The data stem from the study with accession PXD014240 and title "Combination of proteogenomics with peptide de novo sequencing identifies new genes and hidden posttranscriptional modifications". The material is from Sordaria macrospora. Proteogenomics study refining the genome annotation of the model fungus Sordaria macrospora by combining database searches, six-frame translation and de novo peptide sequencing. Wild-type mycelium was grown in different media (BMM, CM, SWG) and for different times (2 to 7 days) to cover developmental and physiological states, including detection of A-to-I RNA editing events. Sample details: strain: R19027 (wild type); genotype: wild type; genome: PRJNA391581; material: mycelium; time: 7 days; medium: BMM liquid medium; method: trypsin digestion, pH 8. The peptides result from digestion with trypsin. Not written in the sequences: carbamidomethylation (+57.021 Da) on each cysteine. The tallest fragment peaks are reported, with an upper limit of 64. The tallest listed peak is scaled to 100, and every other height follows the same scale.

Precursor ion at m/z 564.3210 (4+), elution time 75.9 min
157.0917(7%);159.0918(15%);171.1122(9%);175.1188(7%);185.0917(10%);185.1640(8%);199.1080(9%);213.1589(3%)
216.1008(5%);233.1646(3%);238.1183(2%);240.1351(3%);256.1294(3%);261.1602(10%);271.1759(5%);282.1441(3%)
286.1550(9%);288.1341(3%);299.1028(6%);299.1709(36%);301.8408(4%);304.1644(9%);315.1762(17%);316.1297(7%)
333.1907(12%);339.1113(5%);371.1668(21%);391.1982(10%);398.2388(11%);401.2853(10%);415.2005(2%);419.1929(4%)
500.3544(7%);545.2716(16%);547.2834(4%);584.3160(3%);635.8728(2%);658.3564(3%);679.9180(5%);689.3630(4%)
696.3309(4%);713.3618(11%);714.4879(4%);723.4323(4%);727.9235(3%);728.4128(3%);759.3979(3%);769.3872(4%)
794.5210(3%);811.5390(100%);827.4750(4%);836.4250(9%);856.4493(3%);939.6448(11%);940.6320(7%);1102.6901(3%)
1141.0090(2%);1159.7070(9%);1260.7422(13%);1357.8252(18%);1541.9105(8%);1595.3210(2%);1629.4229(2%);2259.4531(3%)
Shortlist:
1. NALVWEPSPTGYKPTLVLLR, 0.99
Modifications: none | Error: +1.2 ppm | Intensity explained: 63% | Bonds covered: 13 of 19 | Protein match: Actin-related protein 2/3 complex subunit (SMACR_04839, A0A8S8ZTJ1) | Residues: 77-96
Peak annotations:
159.0918,imm W
171.1122,int. PT-CO
175.1188,y1
185.0917,int. PS
185.1640,int. LV-CO
199.1080,int. PT
213.1589,int. LV
238.1183,int. PTG-H2O
256.1294,int. PTG
271.1759,a3
282.1441,b3-NH3
286.1550,int. VW
288.1341,int. WE-CO
299.1709,b3
316.1297,int. WE
398.2388,b4
401.2853,y3
419.1929,int. PTGY
500.3544,y4
547.2834,int. PTGYK
584.3160,b5
696.3309,b6-NH3
713.3618,b6
714.4879,y6
794.5210,y7-NH3
811.5390,y7
827.4750,y15-NH3++
939.6448,y8
1102.6901,y9
1159.7070,y10
1357.8252,y12
1541.9105,y14